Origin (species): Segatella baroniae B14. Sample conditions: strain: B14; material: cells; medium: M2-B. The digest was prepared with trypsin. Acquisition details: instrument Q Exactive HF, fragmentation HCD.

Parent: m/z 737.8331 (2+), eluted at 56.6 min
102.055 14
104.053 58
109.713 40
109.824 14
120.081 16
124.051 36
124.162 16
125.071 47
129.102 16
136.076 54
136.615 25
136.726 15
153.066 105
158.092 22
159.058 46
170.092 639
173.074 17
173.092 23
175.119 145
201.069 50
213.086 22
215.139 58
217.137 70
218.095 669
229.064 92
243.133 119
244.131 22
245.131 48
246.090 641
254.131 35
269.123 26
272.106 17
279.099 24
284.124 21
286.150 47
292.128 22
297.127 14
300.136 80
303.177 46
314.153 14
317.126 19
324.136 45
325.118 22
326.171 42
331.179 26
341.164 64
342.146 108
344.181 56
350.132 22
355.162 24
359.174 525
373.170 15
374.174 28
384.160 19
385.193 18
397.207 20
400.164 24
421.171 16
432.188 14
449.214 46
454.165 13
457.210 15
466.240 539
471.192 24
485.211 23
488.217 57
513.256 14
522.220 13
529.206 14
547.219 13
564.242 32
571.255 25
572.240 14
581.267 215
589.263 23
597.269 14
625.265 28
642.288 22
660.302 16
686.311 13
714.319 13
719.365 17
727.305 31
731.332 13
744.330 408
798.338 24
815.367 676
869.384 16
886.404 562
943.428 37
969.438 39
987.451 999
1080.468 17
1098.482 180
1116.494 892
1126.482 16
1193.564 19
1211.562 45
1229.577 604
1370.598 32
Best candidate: NMLETAAYDYQR 99%
Chemical formula: C63H95N17O22S
Calculated mass: 1473.6558 Da
Backbone bonds with an ion: 10 of 11
Order not shown by the fragments: N1-M2
Annotated peaks:
102.06	imm(E)
104.05	imm(M)
136.08	imm(Y)
158.09	y1-NH3
173.09	int(TA)
175.12	y1
215.14	int(LE-CO)
217.14	int(ML-CO)
218.10	a2
229.06	b2-NH3
243.13	int(LE)
244.13	int(TAA)
245.13	int(ML)
246.09	b2
279.10	int(YD)
286.15	y2-NH3
292.13	int(YQ)
303.18	y2
326.17	int(LET-H2O)
331.18	a3
341.16	b3-H2O
342.15	b3-NH3
344.18	int(LET)
350.13	int(AYD)
359.17	b3
373.17	int(ETAA)
374.17	int(MLE)
421.17	int(AAYD)
449.21	y3-NH3
466.24	y3
471.19	b4-NH3
488.22	b4
564.24	y4-NH3
571.26	b5-H2O
572.24	b5-NH3
581.27	y4
589.26	b5
642.29	b6-H2O
660.30	b6
727.31	y5-NH3
731.33	b7
744.33	y5
798.34	y6-NH3
815.37	y6
869.38	y7-NH3
886.40	y7
969.44	y8-H2O
987.45	y8
1098.48	y9-H2O
1116.49	y9
1211.56	y10-H2O
1229.58	y10